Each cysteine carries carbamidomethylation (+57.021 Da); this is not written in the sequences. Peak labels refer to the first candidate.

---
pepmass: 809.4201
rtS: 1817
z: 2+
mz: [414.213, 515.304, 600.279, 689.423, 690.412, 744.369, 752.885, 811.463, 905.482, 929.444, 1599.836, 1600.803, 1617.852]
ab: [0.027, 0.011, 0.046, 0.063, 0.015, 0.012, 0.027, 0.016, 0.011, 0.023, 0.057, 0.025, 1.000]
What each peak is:
414.21 b3+
600.28 b5+
744.37 y13-NH3++
752.89 y13++
905.48 y8+
929.44 b8+
Candidate: LHYADLTDASSLRR (0.90)
Mods: none
Monoisotopic mass: 1616.8271 Da
Precursor error: -0.9 ppm
Intensity explained: 11%
Bond coverage: 5 of 13
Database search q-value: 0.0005
Source protein: GDP-mannose 4,6 dehydratase 2 (MUR1, P93031)
Protein's organism: Arabidopsis thaliana
Observed mass: 1616.826 Da

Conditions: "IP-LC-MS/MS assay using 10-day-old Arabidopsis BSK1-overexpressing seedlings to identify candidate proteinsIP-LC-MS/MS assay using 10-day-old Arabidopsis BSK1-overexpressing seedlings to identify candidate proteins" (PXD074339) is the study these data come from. Sample: Arabidopsis thaliana. Recorded for this sample: material: seedlings; time: 10 days; extract: anti-GFP immunoprecipitation. The enzyme used for digestion was trypsin. The peptide ions were fragmented by CID; the mass spectrometer was timsTOF Pro.